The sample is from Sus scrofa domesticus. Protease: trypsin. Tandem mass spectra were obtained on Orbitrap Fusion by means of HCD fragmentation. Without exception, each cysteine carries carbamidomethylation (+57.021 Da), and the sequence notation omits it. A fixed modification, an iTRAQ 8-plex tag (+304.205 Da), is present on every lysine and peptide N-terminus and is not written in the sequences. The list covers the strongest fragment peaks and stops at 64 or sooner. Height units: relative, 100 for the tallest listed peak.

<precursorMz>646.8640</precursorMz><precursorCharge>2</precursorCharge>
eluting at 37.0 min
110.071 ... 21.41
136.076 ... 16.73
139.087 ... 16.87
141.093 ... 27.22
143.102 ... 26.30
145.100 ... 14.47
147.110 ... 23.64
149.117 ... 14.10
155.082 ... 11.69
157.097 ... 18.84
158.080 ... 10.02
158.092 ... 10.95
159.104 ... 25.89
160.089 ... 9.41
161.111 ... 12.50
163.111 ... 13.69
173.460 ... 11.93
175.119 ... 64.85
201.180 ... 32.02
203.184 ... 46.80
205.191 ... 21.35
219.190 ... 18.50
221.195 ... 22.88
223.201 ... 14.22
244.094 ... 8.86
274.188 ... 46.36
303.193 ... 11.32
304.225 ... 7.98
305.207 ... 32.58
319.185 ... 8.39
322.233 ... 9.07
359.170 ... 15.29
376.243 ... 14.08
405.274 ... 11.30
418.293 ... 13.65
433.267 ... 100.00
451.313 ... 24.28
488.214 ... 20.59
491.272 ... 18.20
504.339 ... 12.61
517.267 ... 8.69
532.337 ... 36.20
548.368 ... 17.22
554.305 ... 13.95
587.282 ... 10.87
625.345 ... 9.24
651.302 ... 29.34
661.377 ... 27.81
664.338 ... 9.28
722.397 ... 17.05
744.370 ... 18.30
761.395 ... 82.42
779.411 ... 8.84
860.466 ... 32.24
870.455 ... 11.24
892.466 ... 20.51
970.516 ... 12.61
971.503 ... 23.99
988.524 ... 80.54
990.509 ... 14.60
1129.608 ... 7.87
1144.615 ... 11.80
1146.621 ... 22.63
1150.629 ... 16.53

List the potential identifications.
QVPFNEVR [0.99]

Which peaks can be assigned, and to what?
158.092 is y1-17, 175.119 is y1, 274.188 is y2, 359.170 is int PFN, 405.274 is a1, 433.267 is b1, 488.214 is int PFNE, 504.339 is a2, 517.267 is y4, 532.337 is b2, 587.282 is int PFNEV, 664.338 is y5, 744.370 is y6-17, 761.395 is y6, 860.466 is y7

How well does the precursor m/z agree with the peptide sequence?
The calculated m/z equals 646.8668; accordingly, the error equals -4.4 ppm.